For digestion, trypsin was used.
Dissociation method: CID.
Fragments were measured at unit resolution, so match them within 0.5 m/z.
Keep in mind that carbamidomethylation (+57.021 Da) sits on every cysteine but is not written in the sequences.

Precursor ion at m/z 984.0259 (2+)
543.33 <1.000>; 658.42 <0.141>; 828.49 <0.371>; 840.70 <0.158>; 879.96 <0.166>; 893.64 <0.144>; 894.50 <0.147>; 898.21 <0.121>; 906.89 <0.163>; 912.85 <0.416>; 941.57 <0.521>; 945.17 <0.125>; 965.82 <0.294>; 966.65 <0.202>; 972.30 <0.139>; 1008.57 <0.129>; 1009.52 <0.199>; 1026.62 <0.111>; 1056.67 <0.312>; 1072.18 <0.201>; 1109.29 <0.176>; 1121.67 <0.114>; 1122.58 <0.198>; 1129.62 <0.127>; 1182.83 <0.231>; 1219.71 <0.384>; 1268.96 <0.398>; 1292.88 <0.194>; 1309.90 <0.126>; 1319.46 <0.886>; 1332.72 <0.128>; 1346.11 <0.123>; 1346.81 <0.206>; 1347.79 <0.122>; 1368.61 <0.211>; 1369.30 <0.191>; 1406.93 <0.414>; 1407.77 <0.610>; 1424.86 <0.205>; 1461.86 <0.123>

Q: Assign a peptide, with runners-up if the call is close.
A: QK(+8)LQELYDLGIDPFGSK(+8) - confident, 99%

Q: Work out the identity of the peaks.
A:
- 543.33: y5
- 1407.77: b12-NH3
- 941.57: y9
- 1219.71: y11
- 828.49: y8
- 1056.67: y10
- 1424.86: b12
- 1009.52: b8-NH3
- 1122.58: b9-NH3
- 894.50: b7-NH3
- 893.64: b7-H2O
- 658.42: y6
- 1008.57: b8-H2O
- 1332.72: y12
- 1309.90: b11
- 1461.86: y13
- 1121.67: b9-H2O
- 1026.62: b8

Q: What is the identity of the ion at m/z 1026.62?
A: m/z 1026.62 is labelled b8, which refers to the first 8 residues (QKLQELYD), charge 1+.

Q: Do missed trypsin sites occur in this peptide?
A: None.

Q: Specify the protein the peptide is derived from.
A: Lysine--tRNA ligase (lysS, Q53638), residues 14 to 30 (shared; other genes: 2).

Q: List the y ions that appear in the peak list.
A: y5, y6, y8, y9, y10, y11, y12 and y13.